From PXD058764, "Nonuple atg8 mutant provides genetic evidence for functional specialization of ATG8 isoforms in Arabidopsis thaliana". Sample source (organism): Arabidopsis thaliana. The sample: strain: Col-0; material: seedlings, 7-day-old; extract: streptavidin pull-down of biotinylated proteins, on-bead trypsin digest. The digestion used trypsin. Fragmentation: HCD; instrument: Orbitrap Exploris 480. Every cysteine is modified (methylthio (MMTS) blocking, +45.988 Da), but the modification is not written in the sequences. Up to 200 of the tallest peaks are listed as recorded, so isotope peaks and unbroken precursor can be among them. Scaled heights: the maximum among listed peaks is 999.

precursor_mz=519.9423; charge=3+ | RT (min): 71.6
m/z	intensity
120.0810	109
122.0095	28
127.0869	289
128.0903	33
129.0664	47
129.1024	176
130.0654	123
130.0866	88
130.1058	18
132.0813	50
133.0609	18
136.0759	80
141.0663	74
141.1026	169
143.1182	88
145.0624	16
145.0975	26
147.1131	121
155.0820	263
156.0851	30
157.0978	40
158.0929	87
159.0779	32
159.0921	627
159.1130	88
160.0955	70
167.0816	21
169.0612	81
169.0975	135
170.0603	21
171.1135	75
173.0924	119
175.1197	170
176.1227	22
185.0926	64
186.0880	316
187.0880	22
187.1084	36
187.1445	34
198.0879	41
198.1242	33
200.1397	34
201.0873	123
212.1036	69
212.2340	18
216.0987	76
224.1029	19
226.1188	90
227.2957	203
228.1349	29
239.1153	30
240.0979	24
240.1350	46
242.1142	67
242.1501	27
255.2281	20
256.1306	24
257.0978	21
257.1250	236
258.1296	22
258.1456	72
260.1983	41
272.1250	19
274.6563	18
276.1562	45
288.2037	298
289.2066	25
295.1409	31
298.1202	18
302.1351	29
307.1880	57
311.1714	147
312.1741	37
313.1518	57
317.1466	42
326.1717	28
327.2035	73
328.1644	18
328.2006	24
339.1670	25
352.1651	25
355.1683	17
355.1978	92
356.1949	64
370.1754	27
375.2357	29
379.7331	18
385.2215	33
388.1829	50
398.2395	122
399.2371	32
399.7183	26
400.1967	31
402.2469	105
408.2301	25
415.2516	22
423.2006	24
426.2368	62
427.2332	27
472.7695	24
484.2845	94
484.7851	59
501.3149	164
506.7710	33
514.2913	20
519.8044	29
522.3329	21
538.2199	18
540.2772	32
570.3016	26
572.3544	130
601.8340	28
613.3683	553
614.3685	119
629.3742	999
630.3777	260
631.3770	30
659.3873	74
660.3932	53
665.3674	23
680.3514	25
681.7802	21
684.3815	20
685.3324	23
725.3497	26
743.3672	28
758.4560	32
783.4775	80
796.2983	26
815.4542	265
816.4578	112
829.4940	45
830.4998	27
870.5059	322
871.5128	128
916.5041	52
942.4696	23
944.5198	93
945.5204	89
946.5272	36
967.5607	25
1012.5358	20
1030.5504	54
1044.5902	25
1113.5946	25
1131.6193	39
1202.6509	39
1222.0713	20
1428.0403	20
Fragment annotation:
* 129.07 = int. GA
* 143.12 = int. AV-CO
* 145.10 = int. AT-CO
* 155.08 = int. AT-H2O
* 156.09 = int. AT-H2O 13C
* 158.09 = a(2)
* 159.09 = W immonium
* 160.10 = W immonium 13C
* 169.06 = b(2)-NH3
* 171.11 = int. AV
* 173.09 = int. AT
* 175.12 = y(1)
* 176.12 = y(1) 13C
* 186.09 = b(2)
* 198.09 = int. TN-H2O
* 200.14 = int. NL-CO
* 216.10 = int. TN
* 228.13 = int. NL
* 239.12 = b(3)-H2O
* 240.10 = b(3)-NH3
* 242.15 = int. AVA
* 257.13 = b(3)
* 258.13 = b(3) 13C
* 288.20 = y(2)
* 289.21 = y(2) 13C
* 317.15 = int. TNT
* 327.20 = int. VNL
* 328.20 = a(4)
* 339.17 = b(4)-NH3
* 356.19 = b(4)
* 385.22 = y(3)-NH3
* 388.18 = int. ATNT
* 398.24 = int. AVNL
* 399.24 = a(5)
* 399.72 = y(7)-NH3^2
* 402.25 = y(3)
* 408.23 = y(7)^2
* 427.23 = b(5)
* 484.28 = y(4)-NH3
* 501.31 = y(4)
* 506.77 = y(9)-H2O^2
* 572.35 = y(5)
* 629.37 = y(6)
* 630.38 = y(6) 13C
* 631.38 = y(6) 13C2
* 743.37 = b(8)
* 815.45 = y(7)
* 816.46 = y(7) 13C
* 916.50 = y(8)
* 1012.54 = y(9)-H2O
* 1030.55 = y(9)
* 1113.59 = y(10)-H2O
What it could be:
#1 ANAVATNTWGAVNLR (confidence 99%)
PTMs: none
Chemical formula: C67H108N22O21
Calculated mass: 1556.8059 Da
Precursor error: -0.6 ppm
Intensity explained: 50%
Backbone bonds with an ion: 13 of 14
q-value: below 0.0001
Precursor neutral mass: 1556.805 Da
Order not shown by the fragments: A1-N2